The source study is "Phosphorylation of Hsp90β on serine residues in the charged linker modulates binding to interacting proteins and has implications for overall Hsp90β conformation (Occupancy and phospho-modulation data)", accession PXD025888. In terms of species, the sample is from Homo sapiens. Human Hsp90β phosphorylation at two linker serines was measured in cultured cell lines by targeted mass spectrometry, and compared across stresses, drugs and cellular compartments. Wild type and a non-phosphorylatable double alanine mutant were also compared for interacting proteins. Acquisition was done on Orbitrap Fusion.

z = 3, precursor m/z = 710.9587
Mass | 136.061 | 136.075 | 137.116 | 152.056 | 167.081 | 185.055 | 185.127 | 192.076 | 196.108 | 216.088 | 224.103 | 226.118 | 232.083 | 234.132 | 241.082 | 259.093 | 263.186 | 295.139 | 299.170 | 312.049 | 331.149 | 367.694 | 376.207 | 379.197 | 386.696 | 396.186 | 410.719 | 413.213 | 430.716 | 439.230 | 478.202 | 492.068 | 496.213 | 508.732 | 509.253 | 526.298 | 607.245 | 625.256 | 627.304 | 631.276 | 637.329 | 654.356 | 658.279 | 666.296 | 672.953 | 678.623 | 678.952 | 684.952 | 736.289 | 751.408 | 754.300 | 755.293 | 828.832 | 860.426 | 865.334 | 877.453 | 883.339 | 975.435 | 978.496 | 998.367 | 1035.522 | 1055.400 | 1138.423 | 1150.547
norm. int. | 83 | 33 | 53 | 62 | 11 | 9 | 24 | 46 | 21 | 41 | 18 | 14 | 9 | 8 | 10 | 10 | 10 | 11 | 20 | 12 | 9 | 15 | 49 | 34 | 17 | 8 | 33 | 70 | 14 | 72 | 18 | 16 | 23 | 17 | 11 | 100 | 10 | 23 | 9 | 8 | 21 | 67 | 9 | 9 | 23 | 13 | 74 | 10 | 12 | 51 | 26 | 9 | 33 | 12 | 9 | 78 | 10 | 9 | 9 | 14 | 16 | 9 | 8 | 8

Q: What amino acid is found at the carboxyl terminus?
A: That is arginine (R).

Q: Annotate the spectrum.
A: {"185.127": "y1", "299.170": "y2", "413.213": "y3", "526.298": "y4", "654.356": "y5", "751.408": "y6", "376.207": "y6++", "975.435": "y8", "496.213": "b4", "625.256": "b5", "754.300": "b6", "883.339": "b7", "998.367": "b8", "1055.400": "b9", "396.186": "y3-NH3", "637.329": "y5-NH3", "367.694": "y6-NH3++", "410.719": "y7-H3PO4++", "877.453": "y8-H3PO4", "439.230": "y8-H3PO4++", "978.496": "y9-H3PO4", "1035.522": "y10-H3PO4", "1150.547": "y11-H3PO4", "478.202": "b4-H2O", "736.289": "b6-H2O", "865.334": "b7-H2O", "1138.423": "b10-H2O", "226.118": "PQ internal", "241.082": "EE-H2O internal", "259.093": "EE internal", "755.293": "b6 M+1"}

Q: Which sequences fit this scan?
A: {"DDK[Label:13C(6)15N(2)]EEEEDGTGS[Phospho]PQLNNR[Label:13C(6)15N(4)]": "99%"}

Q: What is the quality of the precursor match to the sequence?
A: Theoretical m/z 710.9575; mass error +1.8 ppm.

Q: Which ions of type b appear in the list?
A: b4, b5, b6, b7, b8 and b9.

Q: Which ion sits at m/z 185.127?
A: m/z: 185.127 | Ion: y1 | Description: the last residue (R), charge 1+

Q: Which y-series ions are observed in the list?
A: y1, y2, y3, y4, y5, y6 and y8.